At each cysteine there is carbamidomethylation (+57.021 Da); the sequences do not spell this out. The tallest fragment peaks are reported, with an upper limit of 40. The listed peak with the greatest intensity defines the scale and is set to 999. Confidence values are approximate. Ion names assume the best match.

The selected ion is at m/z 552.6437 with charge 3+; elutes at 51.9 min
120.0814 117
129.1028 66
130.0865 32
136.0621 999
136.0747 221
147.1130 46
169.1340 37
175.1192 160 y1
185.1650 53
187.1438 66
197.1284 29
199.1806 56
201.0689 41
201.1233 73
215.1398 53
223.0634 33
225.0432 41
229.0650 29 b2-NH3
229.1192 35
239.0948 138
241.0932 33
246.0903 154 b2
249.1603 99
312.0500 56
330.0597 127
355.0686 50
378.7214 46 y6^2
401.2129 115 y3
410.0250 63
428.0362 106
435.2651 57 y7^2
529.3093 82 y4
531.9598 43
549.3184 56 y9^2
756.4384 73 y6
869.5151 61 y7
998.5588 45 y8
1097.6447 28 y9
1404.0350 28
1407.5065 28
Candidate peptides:
#1 MNVTLVEINIKPER 0.99
Modifications: none | Molecular formula: C72H126N20O22S | Precursor mass error: +1.0 ppm | Observed mass: 1654.909 Da | Order not shown by the fragments: M1-N2, V3-L5, N9-I10, P12-E13

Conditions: The sample was digested using trypsin.